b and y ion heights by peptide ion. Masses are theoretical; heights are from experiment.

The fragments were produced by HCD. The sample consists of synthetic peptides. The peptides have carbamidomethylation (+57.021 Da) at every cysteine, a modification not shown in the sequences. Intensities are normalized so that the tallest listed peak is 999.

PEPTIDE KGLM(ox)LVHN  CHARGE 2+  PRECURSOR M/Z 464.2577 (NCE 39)
{133.061, 341} <y1>;
{186.124, 72} <b2>;
{270.120, 999} <y2>;
{299.208, 69} <b3>;
{369.188, 88} <y3>;
{482.272, 64} <y4>;
{559.327, 207} <b5>;
{658.396, 211} <b6>;
{799.413, 92} <y7>

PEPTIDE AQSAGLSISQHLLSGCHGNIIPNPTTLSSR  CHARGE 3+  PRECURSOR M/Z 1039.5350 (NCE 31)
{175.119, 26} <y1>;
{200.103, 165} <b2>;
{262.151, 11} <y2>;
{287.135, 78} <b3>;
{349.183, 33} <y3>;
{358.172, 7} <b4>;
{381.211, 7} <y7(2+)>;
{415.194, 29} <b5>;
{462.267, 19} <y4>;
{486.759, 14} <y9(2+)>;
{528.278, 20} <b6>;
{543.301, 12} <y10(2+)>;
{563.315, 23} <y5>;
{615.310, 17} <b7>;
{664.362, 9} <y6>;
{728.394, 8} <b8>;
{753.905, 23} <y14(2+)>;
{761.415, 152} <y7>;
{833.920, 6} <y15(2+)>;
{862.431, 14} <y16(2+)>;
{874.431, 23} <b17(2+)>;
{875.458, 41} <y8>;
{902.942, 31} <b18(2+)>;
{905.947, 43} <y17(2+)>;
{959.963, 124} <b19(2+)>;
{962.489, 39} <y18(2+)>;
{972.511, 999} <y9>;
{1016.505, 102} <b20(2+)>;
{1019.031, 31} <y19(2+)>;
{1073.047, 50} <b21(2+)>;
{1080.543, 22} <b11>;
{1085.595, 194} <y10>;
{1087.560, 87} <y20(2+)>;
{1151.590, 20} <y21(2+)>;
{1178.595, 7} <b23(2+)>;
{1193.627, 25} <b12>;
{1195.106, 107} <y22(2+)>;
{1198.679, 50} <y11>;
{1251.648, 56} <y23(2+)>;
{1277.645, 9} <b25(2+)>;
{1295.164, 122} <y24(2+)>;
{1306.711, 34} <b13>;
{1312.722, 48} <y12>;
{1351.706, 29} <y25(2+)>;
{1369.743, 97} <y13>;
{1380.217, 82} <y26(2+)>;
{1450.765, 26} <b15>;
{1459.251, 76} <y28(2+)>;
{1506.802, 25} <y14>;
{1610.796, 9} <b16>;
{1666.833, 8} <y15>;
{1723.854, 16} <y16>;
{1810.886, 24} <y17>;
{1923.971, 22} <y18>

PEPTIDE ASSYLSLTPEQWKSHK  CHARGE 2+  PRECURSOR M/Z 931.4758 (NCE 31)
{147.113, 115} <y1>;
{159.076, 64} <b2>;
{246.108, 41} <b3>;
{284.172, 76} <y2>;
{371.204, 117} <y3>;
{409.172, 173} <b4>;
{499.299, 166} <y4>;
{520.270, 71} <y8(2+)>;
{522.256, 96} <b5>;
{570.793, 49} <y9(2+)>;
{609.288, 91} <b6>;
{627.336, 46} <y10(2+)>;
{670.852, 54} <y11(2+)>;
{685.378, 143} <y5>;
{727.394, 79} <y12(2+)>;
{813.437, 108} <y6>;
{823.420, 73} <b8>;
{852.441, 54} <y14(2+)>;
{858.423, 160} <b15(2+)>;
{942.479, 48} <y7>;
{1039.532, 999} <y8>;
{1140.580, 547} <y9>;
{1253.664, 274} <y10>;
{1340.696, 534} <y11>;
{1453.780, 183} <y12>

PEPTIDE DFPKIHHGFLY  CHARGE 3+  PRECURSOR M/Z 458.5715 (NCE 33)
{182.081, 999} <y1>;
{263.103, 121} <b2>;
{295.165, 70} <y2>;
{438.230, 64} <b7(2+)>;
{466.741, 371} <b8(2+)>;
{540.275, 263} <b9(2+)>;
{556.306, 100} <y9(2+)>;
{596.817, 34} <b10(2+)>;
{601.334, 39} <b5>;
{636.314, 17} <y5>;
{738.393, 67} <b6>;
{886.457, 15} <y7>;
{1079.542, 11} <b9>

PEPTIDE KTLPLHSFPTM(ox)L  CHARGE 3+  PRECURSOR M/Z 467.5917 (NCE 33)
{132.102, 749} <y1>;
{230.150, 88} <b2>;
{279.137, 239} <y2>;
{343.234, 157} <b3>;
{345.719, 171} <b6(2+)>;
{380.185, 14} <y3>;
{389.235, 325} <b7(2+)>;
{462.769, 999} <b8(2+)>;
{477.238, 26} <y4>;
{511.295, 118} <b9(2+)>;
{561.819, 185} <b10(2+)>;
{635.337, 13} <b11(2+)>;
{690.430, 68} <b6>;
{777.462, 55} <b7>;
{924.530, 165} <b8>;
{1122.631, 8} <b10>

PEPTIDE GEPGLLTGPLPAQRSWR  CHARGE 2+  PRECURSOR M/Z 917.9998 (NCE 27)
{175.119, 68} <y1>;
{448.230, 20} <y3>;
{454.230, 25} <b5>;
{567.314, 27} <b6>;
{584.323, 34} <y10(2+)>;
{634.847, 22} <y11(2+)>;
{668.361, 22} <b7>;
{691.389, 11} <y12(2+)>;
{737.904, 9} <b15(2+)>;
{747.931, 10} <y13(2+)>;
{824.968, 999} <y15(2+)>;
{889.489, 14} <y16(2+)>;
{900.480, 30} <y7>;
{1167.638, 15} <y10>;
{1268.686, 17} <y11>;
{1660.881, 27} <b16>

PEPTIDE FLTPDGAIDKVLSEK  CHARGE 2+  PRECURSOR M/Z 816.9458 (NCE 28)
{147.113, 35} <y1>;
{261.160, 336} <b2>;
{276.155, 17} <y2>;
{362.207, 185} <b3>;
{363.187, 54} <y3>;
{476.271, 46} <y4>;
{530.306, 50} <y10(2+)>;
{574.287, 17} <b5>;
{575.340, 7} <y5>;
{587.819, 39} <y11(2+)>;
{636.346, 999} <y12(2+)>;
{686.870, 680} <y13(2+)>;
{702.346, 8} <b7>;
{703.435, 57} <y6>;
{743.412, 33} <y14(2+)>;
{743.893, 24} <b14(2+)>;
{818.462, 56} <y7>;
{930.457, 10} <b9>;
{931.546, 61} <y8>;
{1002.583, 19} <y9>;
{1059.604, 91} <y10>;
{1157.620, 23} <b11>;
{1174.631, 38} <y11>;
{1270.704, 22} <b12>;
{1271.684, 446} <y12>;
{1372.732, 65} <y13>;
{1486.779, 7} <b14>